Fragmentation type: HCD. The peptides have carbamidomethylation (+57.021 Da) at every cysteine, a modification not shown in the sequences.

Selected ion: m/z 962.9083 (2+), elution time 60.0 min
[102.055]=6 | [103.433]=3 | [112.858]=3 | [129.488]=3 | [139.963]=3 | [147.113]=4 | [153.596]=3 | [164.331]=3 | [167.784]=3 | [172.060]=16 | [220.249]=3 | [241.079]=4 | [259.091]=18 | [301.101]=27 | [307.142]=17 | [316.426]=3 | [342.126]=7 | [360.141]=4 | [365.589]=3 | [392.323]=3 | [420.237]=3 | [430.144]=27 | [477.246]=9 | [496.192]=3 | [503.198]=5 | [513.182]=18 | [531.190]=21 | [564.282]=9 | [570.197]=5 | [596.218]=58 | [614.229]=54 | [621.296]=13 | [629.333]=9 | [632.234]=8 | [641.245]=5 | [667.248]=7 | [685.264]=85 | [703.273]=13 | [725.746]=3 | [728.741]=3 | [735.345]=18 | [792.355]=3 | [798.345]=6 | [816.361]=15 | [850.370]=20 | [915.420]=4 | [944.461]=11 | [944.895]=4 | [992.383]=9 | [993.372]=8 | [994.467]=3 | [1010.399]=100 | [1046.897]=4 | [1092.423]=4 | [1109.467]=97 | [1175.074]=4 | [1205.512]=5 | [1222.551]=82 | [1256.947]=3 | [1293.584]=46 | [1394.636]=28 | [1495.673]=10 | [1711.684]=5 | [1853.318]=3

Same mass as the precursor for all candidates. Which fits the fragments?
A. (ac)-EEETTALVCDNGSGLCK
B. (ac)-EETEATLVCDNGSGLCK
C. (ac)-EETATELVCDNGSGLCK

Answer: A ((ac)-EEETTALVCDNGSGLCK). Matched b and y ion counts: 21 for A, 17 for B and 15 for C.

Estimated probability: 99%
Peaks accounted for: 1010.40 (y(9)) | 1109.47 (y(10)) | 685.26 (b(6)-H2O) | 1222.55 (y(11)) | 614.23 (b(5)-H2O) | 1293.58 (y(12)) | 1394.64 (y(13)) | 430.14 (b(3)) | 301.10 (b(2)) | 531.19 (b(4)) | 850.37 (y(8)) | 259.09 (int. EE) | 513.18 (b(4)-H2O) | 735.35 (y(7)) | 307.14 (y(2)) | 172.06 (b(1)) | 816.36 (b(7)) | 703.27 (b(6)) | 621.30 (y(6)) | 1495.67 (y(14)) | 992.38 (y(9)-H2O) | 477.25 (y(4)) | 564.28 (y(5)) | 993.37 (y(9)-NH3) | 632.23 (b(5)) | 342.13 (int. EET-H2O) | 798.35 (b(7)-H2O) | 102.06 (immonium E) | 1205.51 (y(11)-NH3) | 503.20 (a(4)) | 360.14 (int. EET) | 147.11 (y(1)) | 241.08 (int. EE-H2O) | 915.42 (b(8))